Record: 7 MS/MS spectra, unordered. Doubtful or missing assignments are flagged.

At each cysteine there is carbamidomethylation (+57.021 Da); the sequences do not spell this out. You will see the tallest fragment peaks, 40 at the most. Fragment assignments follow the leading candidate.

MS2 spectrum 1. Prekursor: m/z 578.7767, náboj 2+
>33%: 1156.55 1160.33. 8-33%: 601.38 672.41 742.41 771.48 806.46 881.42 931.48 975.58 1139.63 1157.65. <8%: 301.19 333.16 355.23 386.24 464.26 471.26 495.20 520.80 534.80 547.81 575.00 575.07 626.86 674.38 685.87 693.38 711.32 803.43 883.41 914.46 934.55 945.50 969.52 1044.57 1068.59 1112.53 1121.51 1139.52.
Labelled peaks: 711.32: y5, 881.42: y7 +GI, 333.16: b3 +FQG, 1156.55: precursor
Proposed peptide: FQGIKM(ox)CGK(lac)
Conf.: very weak, 25%
Other possibilities: FQGIK(lac)M(ox)CGK (very weak, 10%)

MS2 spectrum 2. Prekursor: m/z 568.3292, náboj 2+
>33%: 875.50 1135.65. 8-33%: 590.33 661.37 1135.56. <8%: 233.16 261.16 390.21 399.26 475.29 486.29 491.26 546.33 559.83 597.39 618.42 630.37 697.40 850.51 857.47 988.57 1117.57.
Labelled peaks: 390.21: y3 +GWK, 491.26: y4 +T, 590.33: y5 +V, 661.37: y6 +A, 875.50: y7 +K(hib), 988.57: y8 +I, 261.16: b2 +FI, 475.29: b3 +K(hib), 546.33: b4 +A, 857.47: y7-18, 233.16: a2, 1135.65: precursor, 399.26: internal-IK(hib)A, 486.29: internal-K(hib)AVT
Proposed peptide: FIK(hib)AVTGWK
Conf.: strong, 90%
Theoretical neutral mass: 1134.6437 Da
Error: +0.1 ppm
Bond coverage: 6 of 8
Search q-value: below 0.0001
Species: Mus musculus

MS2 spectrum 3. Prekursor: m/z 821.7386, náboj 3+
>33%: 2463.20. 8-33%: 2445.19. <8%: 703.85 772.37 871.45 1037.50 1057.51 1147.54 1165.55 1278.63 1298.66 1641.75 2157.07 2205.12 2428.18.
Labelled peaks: 772.37: y6, 871.45: y7 +V, 1057.51: y9 +GE, 1298.66: y11 +LQ, 2205.12: y18, 1037.50: b8, 1165.55: b9 +Q, 1278.63: b10 +L, 703.85: b11^2+ +Q, 2157.07: b18, 1147.54: b9-18, 2463.20: precursor
Proposed peptide: EEK(hib)EQHGLQLQGEVSQLHCK
Conf.: very weak, 35%

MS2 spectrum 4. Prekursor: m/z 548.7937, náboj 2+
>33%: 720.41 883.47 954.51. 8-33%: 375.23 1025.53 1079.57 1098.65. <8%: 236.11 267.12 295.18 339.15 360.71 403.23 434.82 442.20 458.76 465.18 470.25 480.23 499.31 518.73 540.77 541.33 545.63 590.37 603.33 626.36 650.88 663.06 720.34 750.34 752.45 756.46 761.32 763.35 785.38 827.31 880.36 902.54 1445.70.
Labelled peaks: 375.23: y3 +SLR, 295.18: y4^2+ +K(hib), 720.41: y5 +M, 360.71: y5^2+, 883.47: y6 +Y, 954.51: y7 +A
Proposed peptide: AAAYMK(hib)SLR
Conf.: strong, 90%
Theoretical neutral mass: 1095.5747 Da
Error: -1.7 ppm
Bond coverage: 5 of 8
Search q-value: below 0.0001
Species: Mus musculus

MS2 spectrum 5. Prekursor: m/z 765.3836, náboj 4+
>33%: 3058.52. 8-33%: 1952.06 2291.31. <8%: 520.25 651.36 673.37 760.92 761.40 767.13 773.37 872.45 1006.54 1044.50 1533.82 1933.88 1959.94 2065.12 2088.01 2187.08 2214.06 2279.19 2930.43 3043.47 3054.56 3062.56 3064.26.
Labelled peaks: 773.37: y7, 872.45: y8 +V, 2214.06: y18, 2930.43: y25, 1959.94: b16, 2088.01: b17 +Q, 1044.50: b17^2+, 2187.08: b18 +V, 3058.52: precursor
Proposed peptide: KFGDAVVQTDMK(lac)HWPFQVVNDGDKPK
Conf.: very weak, 20%
Other possibilities: K(lac)FGDAVVQTDMKHWPFQVVNDGDKPK (very weak, 10%)

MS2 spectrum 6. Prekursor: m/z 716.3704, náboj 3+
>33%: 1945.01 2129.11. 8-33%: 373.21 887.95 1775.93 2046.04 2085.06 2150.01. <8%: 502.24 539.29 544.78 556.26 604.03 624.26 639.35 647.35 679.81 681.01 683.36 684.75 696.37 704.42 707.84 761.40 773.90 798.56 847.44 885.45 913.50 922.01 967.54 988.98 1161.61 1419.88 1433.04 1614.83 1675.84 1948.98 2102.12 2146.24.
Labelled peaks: 913.50: y6, 1161.61: y8 +TF, 773.90: y11^2+ +THF, 1675.84: y12 +E, 887.95: y13^2+ +V, 1945.01: y15 +GI, 2046.04: y16 +T, 373.21: b4
Proposed peptide: TTGIVETHFTFK(hib)ELYFK
Conf.: very weak, 25%
Other possibilities: TTGIVETHFTFKELYFK(hib) (very weak, 10%)

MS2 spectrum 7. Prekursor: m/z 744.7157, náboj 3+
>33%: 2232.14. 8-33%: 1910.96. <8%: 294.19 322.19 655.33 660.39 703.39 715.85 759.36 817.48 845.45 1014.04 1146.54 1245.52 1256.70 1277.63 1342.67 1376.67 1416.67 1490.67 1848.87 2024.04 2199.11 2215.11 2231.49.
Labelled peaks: 1416.67: y10, 1910.96: y15, 2024.04: y16 +L, 322.19: b3 +AHL, 703.39: b7, 294.19: a3, 2232.14: precursor
Proposed peptide: AHLPQGVLWTCK(hib)TSHWPK
Conf.: very weak, 35%
Other possibilities: AHLPQGVLWTCKTSHWPK(hib) (very weak, 5%)

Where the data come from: Organism(s): Mus musculus. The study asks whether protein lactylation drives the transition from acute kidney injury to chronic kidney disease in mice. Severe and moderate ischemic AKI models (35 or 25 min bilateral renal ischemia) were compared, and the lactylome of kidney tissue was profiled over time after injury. Proteolysis: trypsin. The measurements were made on timsTOF Pro. Processing: isotope clusters collapsed and converted to charge 1; other peaks left as measured.